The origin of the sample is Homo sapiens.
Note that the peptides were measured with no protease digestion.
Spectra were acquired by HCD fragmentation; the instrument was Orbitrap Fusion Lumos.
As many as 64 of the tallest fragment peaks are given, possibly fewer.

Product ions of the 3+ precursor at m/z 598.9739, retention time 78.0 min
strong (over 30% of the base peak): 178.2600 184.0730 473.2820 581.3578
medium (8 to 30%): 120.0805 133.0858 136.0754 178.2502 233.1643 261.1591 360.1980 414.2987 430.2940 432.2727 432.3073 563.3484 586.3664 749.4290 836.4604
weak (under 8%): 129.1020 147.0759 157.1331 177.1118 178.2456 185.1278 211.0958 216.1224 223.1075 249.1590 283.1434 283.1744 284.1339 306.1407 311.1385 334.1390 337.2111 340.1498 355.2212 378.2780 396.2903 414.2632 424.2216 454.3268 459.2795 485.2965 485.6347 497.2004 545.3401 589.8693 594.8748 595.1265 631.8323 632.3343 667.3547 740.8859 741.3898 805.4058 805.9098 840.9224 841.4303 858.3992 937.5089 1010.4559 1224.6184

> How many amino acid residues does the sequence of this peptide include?
15 amino acid residues.

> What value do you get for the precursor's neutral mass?
From (m/z − 1.00728) × 3 we get 1793.900 Da.

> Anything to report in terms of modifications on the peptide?
No, none to report.

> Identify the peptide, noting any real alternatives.
* FIYFADTTSYLIGRQ - confident

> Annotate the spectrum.
- 147.0759: y1
- 360.1980: y3
- 473.2820: y4
- 586.3664: y5
- 749.4290: y6
- 836.4604: y7
- 937.5089: y8
- 1224.6184: y11
- 261.1591: b2
- 424.2216: b3
- 858.3992: b7
- 233.1643: a2
- 334.1390: int(FAD)
- 497.2004: int(YFAD)
- 120.0805: immonium F
- 136.0754: immonium Y

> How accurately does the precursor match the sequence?
The theoretical m/z is 598.9736, which gives an error of +0.6 ppm.

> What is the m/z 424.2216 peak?
mz=424.2216; ion=b3; description=the first 3 residues (FIY), charge 1+